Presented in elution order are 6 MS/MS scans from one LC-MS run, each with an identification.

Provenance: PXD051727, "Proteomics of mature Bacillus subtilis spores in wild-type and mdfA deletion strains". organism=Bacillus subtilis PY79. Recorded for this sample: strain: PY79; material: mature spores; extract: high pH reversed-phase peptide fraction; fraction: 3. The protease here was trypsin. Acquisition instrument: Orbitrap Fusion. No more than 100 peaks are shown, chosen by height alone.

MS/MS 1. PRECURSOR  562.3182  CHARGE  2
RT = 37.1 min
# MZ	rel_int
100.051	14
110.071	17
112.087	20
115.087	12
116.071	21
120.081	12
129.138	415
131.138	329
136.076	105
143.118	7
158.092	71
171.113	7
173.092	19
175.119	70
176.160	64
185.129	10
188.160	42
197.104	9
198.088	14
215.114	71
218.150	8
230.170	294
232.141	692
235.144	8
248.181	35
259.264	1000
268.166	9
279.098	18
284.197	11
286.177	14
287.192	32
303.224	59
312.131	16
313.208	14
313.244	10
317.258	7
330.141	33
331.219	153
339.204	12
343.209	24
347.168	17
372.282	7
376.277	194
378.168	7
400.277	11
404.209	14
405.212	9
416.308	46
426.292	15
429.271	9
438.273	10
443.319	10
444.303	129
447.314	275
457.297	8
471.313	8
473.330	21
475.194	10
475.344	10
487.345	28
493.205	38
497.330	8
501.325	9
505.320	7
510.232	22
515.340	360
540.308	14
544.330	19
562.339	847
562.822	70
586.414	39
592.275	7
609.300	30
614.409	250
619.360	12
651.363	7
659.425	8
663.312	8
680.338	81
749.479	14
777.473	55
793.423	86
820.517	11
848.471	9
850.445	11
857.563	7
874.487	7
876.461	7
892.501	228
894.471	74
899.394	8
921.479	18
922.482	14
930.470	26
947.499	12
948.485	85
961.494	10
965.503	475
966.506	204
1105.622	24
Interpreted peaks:
175.119  y1
232.141  y2
347.168  y3
510.232  y4
609.300  y5
680.338  y6
793.423  y7
331.219  b1
444.303  b2
515.340  b3
614.409  b4
777.473  b5
892.501  b6
158.092  y1-17
215.114  y2-17
330.141  y3-17
493.205  y4-17
592.275  y5-17
663.312  y6-17
426.292  b2-18
497.330  b3-18
874.487  b6-18
303.224  a1
416.308  a2
487.345  a3
586.414  a4
749.479  a5
143.118  int AV-28
171.113  int AV
185.129  int IA
279.098  int YD
284.197  int IAV
378.168  int VYD
112.087  imm. R-17
136.076  imm. Y
230.170  cleaved tag
129.138  reporter
131.138  reporter
What it could be: {"[TMT6plex]-TIAVYDGR": "near certain"}
PTMs: a TMT 6/10/11-plex tag on the N-terminus
Precursor error: -1.6 ppm
Cleavages seen: 7 of 7

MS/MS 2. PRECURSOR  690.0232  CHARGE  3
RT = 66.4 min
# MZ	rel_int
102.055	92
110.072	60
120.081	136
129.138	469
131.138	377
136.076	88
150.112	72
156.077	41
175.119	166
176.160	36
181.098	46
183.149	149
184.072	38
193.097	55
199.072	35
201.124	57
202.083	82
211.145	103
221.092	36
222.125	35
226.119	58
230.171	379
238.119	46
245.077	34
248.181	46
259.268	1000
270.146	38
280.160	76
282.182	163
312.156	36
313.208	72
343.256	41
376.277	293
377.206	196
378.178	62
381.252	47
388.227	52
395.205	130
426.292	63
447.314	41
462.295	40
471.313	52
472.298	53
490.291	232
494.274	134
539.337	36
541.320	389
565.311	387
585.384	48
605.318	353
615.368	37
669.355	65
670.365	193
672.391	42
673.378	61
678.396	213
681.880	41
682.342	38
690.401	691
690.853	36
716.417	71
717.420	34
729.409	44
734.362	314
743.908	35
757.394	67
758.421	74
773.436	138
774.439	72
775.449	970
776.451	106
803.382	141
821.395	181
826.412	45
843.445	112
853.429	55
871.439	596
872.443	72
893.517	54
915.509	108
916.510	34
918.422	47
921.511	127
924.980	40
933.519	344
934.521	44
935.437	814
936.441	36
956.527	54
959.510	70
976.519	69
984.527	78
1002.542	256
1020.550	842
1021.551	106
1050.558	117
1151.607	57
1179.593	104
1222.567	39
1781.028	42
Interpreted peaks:
175.119  y1
395.205  y3
494.274  y4
565.311  y5
678.396  y6
775.449  y7
388.227  y7^2
933.519  y9
1020.550  y10
377.206  b1
490.291  b2
605.318  b3
734.362  b4
821.395  b5
935.437  b6
378.178  y3-17
758.421  y7-17
915.509  y9-18
1002.542  y10-18
426.292  b2-64
541.320  b3-64
670.365  b4-64
757.394  b5-64
803.382  b5-18
871.439  b6-64
984.527  b7-64
462.295  a2
183.149  int PL-28
184.072  int SN-18
193.097  int GY-28
201.124  int IS
202.083  int SN
211.145  int PL
221.092  int GY
245.077  int N[Deamidated]E
282.182  int PLA
381.252  int PLAV
102.055  imm. E
136.076  imm. Y
230.171  cleaved tag
129.138  reporter
131.138  reporter
776.451  y7 iso1
872.443  b6-64 iso1
916.510  y9-18 iso1
934.521  y9 iso1
936.441  b6 iso1
1021.551  y10 iso1
What it could be: {"[TMT6plex]-M[Oxidation]LN[Deamidated]ESNISGTPLAVGYR": "near certain"}
PTMs: a TMT 6/10/11-plex tag on the N-terminus, oxidation on M1 and deamidation on N3
Precursor error: -1.5 ppm
Cleavages seen: 14 of 16

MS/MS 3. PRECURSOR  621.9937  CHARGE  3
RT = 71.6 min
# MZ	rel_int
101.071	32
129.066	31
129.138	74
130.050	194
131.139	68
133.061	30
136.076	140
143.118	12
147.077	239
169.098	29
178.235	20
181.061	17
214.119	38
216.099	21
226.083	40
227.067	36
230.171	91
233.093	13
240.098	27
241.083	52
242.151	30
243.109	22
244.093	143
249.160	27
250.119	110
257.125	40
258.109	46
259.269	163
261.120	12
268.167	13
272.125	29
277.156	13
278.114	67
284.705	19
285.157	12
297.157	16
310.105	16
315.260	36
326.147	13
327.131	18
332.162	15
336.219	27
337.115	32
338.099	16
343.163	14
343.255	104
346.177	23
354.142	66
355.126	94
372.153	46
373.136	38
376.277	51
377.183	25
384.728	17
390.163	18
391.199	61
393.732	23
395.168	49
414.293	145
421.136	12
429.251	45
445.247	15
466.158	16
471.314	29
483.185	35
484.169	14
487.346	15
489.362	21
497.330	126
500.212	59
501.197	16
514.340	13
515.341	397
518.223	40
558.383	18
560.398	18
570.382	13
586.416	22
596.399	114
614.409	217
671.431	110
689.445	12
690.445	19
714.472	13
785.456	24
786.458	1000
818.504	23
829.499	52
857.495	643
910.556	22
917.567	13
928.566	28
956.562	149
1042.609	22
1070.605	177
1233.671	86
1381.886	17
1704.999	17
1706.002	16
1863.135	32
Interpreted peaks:
147.077  y1
390.163  y3
518.223  y4
343.255  b1
414.293  b2
515.341  b3
614.409  b4
671.431  b5
786.458  b6
857.495  b7
956.562  b8
1070.605  b9
1233.671  b10
129.066  y1-18
257.125  y2-18
258.109  y2-17
372.153  y3-18
373.136  y3-17
500.212  y4-18
501.197  y4-17
497.330  b3-18
596.399  b4-18
315.260  a1
487.346  a3
586.416  a4
829.499  a7
928.566  a8
1042.609  a9
214.119  int VN
216.099  int QN[Deamidated]-28
242.151  int IQ
244.093  int QN[Deamidated]
249.160  int YI-28
250.119  int NY-28
272.125  int VGD
277.156  int YI
278.114  int NY
285.157  int AVN
343.163  int VGDA
377.183  int VNY
391.199  int NYI
101.071  imm. Q
136.076  imm. Y
230.171  cleaved tag
129.138  reporter
131.139  reporter
What it could be: {"[TMT6plex]-IATVGDAVNYIQN[Deamidated]QQ": "very likely"}
PTMs: a TMT 6/10/11-plex tag on the N-terminus and deamidation on N13
Precursor error: +0.8 ppm
Cleavages seen: 13 of 14

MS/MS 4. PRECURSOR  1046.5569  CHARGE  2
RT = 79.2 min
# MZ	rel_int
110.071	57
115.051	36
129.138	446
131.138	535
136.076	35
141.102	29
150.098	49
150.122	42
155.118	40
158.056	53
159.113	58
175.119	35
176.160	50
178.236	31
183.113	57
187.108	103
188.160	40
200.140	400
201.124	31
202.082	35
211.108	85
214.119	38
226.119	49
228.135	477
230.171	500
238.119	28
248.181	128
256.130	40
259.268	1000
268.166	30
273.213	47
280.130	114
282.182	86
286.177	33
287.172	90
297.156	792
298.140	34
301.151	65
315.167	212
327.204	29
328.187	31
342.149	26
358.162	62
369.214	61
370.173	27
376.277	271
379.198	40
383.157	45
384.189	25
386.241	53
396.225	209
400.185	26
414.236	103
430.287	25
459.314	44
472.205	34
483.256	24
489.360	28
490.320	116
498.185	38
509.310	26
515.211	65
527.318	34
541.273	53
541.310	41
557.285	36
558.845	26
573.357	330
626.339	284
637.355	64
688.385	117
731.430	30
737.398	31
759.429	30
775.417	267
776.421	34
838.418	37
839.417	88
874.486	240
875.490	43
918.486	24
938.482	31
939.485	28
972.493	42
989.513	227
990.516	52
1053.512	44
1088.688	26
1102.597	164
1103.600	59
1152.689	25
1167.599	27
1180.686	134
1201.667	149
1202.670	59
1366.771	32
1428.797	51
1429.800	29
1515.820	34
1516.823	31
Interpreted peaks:
376.277  y1
490.320  y2
637.355  y3
839.417  y5
938.482  y6
1053.512  y7
228.135  b2
315.167  b3
414.236  b4
573.357  y3-64
688.385  y4-64
775.417  y5-64
874.486  y6-64
989.513  y7-64
1102.597  y8-64
1201.667  y9-64
1428.797  y12-64
1515.820  y13-64
211.108  b2-17
297.156  b3-18
298.140  b3-17
396.225  b4-18
200.140  a2
287.172  a3
386.241  a4
202.082  int SGG
268.166  int SVV-18
286.177  int SVV
301.151  int VSGG
327.204  int GGIV
328.187  int VID
230.171  cleaved tag
129.138  reporter
131.138  reporter
776.421  y5-64 iso1
875.490  y6-64 iso1
939.485  y6 iso1
990.516  y7-64 iso1
1103.600  y8-64 iso1
1202.670  y9-64 iso1
1429.800  y12-64 iso1
1516.823  y13-64 iso1
What it could be: {"NLSVVSGGIVIDVSDM[Oxidation]NK[TMT6plex]": "near certain"}
PTMs: oxidation on M16 and a TMT 6/10/11-plex tag on K18
Precursor error: -4.4 ppm
Cleavages seen: 9 of 17

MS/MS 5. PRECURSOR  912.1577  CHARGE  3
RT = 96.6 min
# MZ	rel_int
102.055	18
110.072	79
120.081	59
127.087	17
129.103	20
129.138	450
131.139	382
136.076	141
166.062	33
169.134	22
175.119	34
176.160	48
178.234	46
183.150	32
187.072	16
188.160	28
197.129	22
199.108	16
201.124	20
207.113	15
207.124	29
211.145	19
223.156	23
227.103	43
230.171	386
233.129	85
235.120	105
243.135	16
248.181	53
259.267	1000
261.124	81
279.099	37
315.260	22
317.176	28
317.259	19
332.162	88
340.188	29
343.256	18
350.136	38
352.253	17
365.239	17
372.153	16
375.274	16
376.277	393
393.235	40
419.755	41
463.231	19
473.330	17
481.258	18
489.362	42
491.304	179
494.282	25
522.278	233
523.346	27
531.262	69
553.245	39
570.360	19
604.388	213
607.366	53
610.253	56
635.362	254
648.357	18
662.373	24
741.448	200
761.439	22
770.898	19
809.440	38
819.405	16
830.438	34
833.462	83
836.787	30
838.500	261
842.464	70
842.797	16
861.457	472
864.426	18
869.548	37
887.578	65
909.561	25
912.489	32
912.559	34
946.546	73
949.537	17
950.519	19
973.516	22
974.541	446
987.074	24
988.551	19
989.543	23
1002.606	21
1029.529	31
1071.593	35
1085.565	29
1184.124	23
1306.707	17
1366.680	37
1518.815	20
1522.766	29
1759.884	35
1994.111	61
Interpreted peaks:
376.277  y1
491.304  y2
604.388  y3
741.448  y4
838.500  y5
419.755  y5^2
393.235  b1
522.278  b2
635.362  b3
861.457  b5
974.541  b6
1071.593  b7
949.537  y6-18
950.519  y6-17
365.239  a1
494.282  a2
607.366  a3
833.462  a5
946.546  a6
183.150  int LP-28
187.072  int DA
199.108  int PE-28
207.124  int PH-28
211.145  int LP
227.103  int PE
233.129  int PY-28
235.120  int PH
243.135  int EL
261.124  int PY
279.099  int YD
332.162  int PYA
340.188  int ELP
350.136  int AYD
463.231  int PHID
610.253  int PYAYD
102.055  imm. E
110.072  imm. H
136.076  imm. Y
230.171  cleaved tag
129.138  reporter
131.139  reporter
What it could be: {"[TMT6plex]-YELPELPYAYDALEPHIDK[TMT6plex]": "very likely"}
PTMs: a TMT 6/10/11-plex tag on the N-terminus and a TMT 6/10/11-plex tag on K19
Precursor error: +7.5 ppm
Cleavages seen: 11 of 18

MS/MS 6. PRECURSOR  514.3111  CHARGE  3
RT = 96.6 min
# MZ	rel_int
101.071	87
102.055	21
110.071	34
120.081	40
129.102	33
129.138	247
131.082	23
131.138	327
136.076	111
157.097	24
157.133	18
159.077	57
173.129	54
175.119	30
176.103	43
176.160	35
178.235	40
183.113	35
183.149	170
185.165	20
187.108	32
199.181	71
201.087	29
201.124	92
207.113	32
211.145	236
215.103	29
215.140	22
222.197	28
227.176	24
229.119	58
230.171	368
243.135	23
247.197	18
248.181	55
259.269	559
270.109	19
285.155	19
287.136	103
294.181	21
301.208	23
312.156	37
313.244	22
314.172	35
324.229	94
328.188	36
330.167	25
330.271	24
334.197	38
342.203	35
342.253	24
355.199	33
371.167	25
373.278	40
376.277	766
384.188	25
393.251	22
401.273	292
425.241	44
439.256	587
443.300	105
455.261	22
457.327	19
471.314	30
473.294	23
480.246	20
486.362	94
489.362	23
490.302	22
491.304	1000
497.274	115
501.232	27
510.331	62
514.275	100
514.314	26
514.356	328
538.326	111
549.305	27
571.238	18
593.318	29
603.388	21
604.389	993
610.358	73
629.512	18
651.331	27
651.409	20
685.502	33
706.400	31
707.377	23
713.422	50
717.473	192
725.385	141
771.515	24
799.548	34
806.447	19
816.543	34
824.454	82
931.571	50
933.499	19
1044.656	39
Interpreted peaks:
376.277  y1
491.304  y2
604.389  y3
717.473  y4
816.543  y5
931.571  y6
1044.656  y7
159.077  b2
287.136  b3
384.188  b4
497.274  b5
610.358  b6
725.385  b7
824.454  b8
473.294  y2-18
294.181  y3-17^2
270.109  b3-17
480.246  b5-17
707.377  b7-18
806.447  b8-18
514.314  parent^3
183.149  int PL-28
187.108  int DV-28
199.181  int LI-28
201.124  int ID-28
211.145  int PL
215.103  int DV
227.176  int LI
229.119  int ID
324.229  int PLI
328.188  int IDV
342.203  int LID
439.256  int PLID
538.326  int PLIDV
651.409  int PLIDVI
101.071  imm. Q
230.171  cleaved tag
129.138  reporter
131.138  reporter
What it could be: {"TGQPLIDVILDK[TMT6plex]": "near certain"}
PTMs: a TMT 6/10/11-plex tag on K12
Precursor error: +2.6 ppm
Cleavages seen: 10 of 11